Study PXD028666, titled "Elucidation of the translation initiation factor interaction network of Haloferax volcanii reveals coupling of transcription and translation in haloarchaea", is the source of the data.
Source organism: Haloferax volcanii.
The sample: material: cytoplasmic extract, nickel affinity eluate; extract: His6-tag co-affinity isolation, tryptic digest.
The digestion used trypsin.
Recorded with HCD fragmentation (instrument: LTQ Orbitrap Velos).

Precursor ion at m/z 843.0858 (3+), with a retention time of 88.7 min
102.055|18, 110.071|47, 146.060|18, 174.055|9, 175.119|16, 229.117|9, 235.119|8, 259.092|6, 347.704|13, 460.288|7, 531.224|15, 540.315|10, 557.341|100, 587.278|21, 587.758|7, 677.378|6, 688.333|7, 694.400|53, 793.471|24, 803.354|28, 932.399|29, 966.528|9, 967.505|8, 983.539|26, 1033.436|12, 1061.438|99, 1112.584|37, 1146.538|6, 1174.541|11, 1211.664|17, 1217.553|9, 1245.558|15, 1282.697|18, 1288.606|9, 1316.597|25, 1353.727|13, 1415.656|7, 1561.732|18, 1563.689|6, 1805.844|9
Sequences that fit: {"SRDIDTDEELAAVEW[Trp->Kynurenin]VHPTAIR": 0.90}
PTMs: oxidation to kynurenine on W15 | Formula: C108H171N31O39 | Calculated mass: 2526.2350 Da | Precursor mass error: +0.2 ppm | Bonds covered: 15 of 21 | Organism: Haloferax volcanii | Order not fixed by the main ion series: S1-D5, T19-I21
Peak assignments:
557.341: y5
1061.438: b9
694.400: y6
110.071: imm. H
1112.584: y9
932.399: b8
803.354: b7
983.539: y8
1316.597: b12
793.471: y7
587.278: b5
102.055: imm. E
1282.697: y11
1211.664: y10
175.119: y1
531.224: b9²⁺
1245.558: b11
1353.727: y12
347.704: y6²⁺
540.315: y5-NH3
966.528: y8-NH3
229.117: internal-DI
1288.606: a12
235.119: internal-HP
1415.656: b13
460.288: y4
587.758: b10²⁺
688.333: b6
259.092: internal-EE